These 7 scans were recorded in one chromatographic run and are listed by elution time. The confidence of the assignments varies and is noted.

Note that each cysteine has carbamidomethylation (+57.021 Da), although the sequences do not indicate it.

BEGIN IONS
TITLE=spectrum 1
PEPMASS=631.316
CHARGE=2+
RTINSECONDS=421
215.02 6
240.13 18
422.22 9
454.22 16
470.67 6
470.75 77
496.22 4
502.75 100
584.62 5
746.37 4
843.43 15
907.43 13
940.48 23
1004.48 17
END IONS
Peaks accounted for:
* 496.22 = y4
* 907.43 = y7 +PNK[Lactyl]
* 454.22 = y7^2
* 1004.48 = y8 +P
* 502.75 = y8^2
* 940.48 = b8
* 470.75 = b8^2
* 422.22 = y7-CH4SO^2
* 240.13 = b2-H2O
Peptide: EKPPNK[Lactyl]SSM[Oxidation]R
Match confidence: 0.35
Also possible: another sequence or form (confidence 0.65)

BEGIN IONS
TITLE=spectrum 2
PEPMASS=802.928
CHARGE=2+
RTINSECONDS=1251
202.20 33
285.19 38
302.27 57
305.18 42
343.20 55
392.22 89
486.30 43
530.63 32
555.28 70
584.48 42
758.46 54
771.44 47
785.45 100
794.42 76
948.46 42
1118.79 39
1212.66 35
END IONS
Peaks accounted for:
* 305.18 = y3 +TGK
* 392.22 = y4 +S
* 555.28 = y5 +Y
* 948.46 = y9
* 343.20 = b3 +KVD
Peptide: KVDK[Lactyl]LNAAHYSTGK via the M+1 peak
Match confidence: 0.30
Also possible: K[Lactyl]VDKLNAAHYSTGK via the M+1 peak (confidence 0.10); another sequence or form (confidence 0.60)

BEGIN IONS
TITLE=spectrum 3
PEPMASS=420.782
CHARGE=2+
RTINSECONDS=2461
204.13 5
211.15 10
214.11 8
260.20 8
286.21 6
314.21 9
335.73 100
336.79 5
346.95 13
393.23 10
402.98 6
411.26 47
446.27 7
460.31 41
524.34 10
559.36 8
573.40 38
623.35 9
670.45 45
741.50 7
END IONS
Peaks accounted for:
* 260.20 = y2 +IK
* 460.31 = y3 +K[Lactyl]
* 573.40 = y4 +L
* 670.45 = y5 +P
* 335.73 = y5^2
* 211.15 = int PL
* 286.21 = int LK[Lactyl]-CO
* 314.21 = int LK[Lactyl]
* 411.26 = int PLK[Lactyl]
* 524.34 = int PLK[Lactyl]I
Peptide: VAPLK[Lactyl]IK
Match confidence: 0.65
Also possible: VAPLKIK[Lactyl] (confidence 0.05); another sequence or form (confidence 0.30)

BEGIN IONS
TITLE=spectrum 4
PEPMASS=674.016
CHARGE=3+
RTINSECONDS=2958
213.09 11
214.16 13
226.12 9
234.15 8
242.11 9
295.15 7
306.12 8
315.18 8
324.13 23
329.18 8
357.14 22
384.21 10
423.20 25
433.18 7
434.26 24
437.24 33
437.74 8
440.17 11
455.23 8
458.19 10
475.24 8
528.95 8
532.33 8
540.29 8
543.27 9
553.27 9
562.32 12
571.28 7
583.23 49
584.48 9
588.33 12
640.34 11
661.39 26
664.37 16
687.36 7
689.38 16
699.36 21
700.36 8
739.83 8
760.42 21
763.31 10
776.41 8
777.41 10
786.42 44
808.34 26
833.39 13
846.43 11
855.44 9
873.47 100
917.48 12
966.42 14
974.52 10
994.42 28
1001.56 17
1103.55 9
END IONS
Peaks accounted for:
* 475.24 = y3 +YHR
* 588.33 = y4 +L
* 689.38 = y5 +T
* 974.52 = y8 +GDL
* 846.43 = b7
* 917.48 = b8 +A
* 1103.55 = b10 +EG
* 295.15 = y2-NH3
* 543.27 = b10-H2O^2
Peptide: K[Lactyl]PKAEGYAEGDLTLYHR
Match confidence: 0.25
Also possible: KPK[Lactyl]AEGYAEGDLTLYHR (confidence 0.10); another sequence or form (confidence 0.65)

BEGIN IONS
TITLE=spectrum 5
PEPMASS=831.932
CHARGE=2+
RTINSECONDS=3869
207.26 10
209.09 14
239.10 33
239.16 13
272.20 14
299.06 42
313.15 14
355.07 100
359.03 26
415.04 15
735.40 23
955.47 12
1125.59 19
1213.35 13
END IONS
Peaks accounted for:
* 735.40 = y5
* 955.47 = y7 +GY
* 1125.59 = y9 +GL
* 209.09 = b2-NH3
Peptide: QPPSQGLGYPK[Lactyl]YQK
Match confidence: 0.35
Also possible: another sequence or form (confidence 0.65)

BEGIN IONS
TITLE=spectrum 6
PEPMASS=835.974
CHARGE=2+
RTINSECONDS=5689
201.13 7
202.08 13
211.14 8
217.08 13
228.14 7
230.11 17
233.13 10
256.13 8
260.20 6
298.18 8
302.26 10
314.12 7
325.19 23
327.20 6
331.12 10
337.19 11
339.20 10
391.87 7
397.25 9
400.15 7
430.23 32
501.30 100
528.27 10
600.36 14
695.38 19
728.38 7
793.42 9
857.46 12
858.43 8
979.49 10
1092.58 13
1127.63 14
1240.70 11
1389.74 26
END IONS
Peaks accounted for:
* 501.30 = y5
* 600.36 = y6 +V
* 1127.63 = y11
* 1240.70 = y12 +L
* 230.11 = b2 +TQ
* 430.23 = b3 +K[Lactyl]
* 256.13 = int PAS
Peptide: TQK[Lactyl]LDADLLVPASVK via the M+1 peak
Match confidence: 0.40
Also possible: another sequence or form (confidence 0.60)

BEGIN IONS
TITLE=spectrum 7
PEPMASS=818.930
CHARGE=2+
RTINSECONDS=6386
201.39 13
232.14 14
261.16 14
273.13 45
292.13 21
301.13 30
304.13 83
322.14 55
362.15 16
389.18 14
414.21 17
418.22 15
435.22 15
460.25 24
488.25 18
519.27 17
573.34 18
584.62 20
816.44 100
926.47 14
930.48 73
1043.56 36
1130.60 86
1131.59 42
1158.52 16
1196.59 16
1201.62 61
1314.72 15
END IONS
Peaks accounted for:
* 232.14 = y2 +GR
* 418.22 = y3 +W
* 519.27 = y4 +T
* 816.44 = y6 +PK[Lactyl]
* 930.48 = y7 +N
* 1043.56 = y8 +L
* 1130.60 = y9 +S
* 1201.62 = y10 +A
* 1314.72 = y11 +L
* 322.14 = b3 +SSF
* 435.22 = b4 +L
* 304.13 = b3-H2O
* 488.25 = b5-H2O
* 261.16 = int FL
Peptide: SSFLASLNPK[Lactyl]TWGR via the M+1 peak
Match confidence: 0.90

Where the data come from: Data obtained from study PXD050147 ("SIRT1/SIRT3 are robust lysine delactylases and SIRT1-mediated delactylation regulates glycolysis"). Species sampled: Homo sapiens. Recorded for this sample: strain: HepG2; material: cells; health: hepatoblastoma; genotype: SIRT1 knockout; extract: lysine lactylation peptide enrichment (pan anti-Kla). For digestion, trypsin was used. MS/MS on Q Exactive HF, fragmentation by HCD.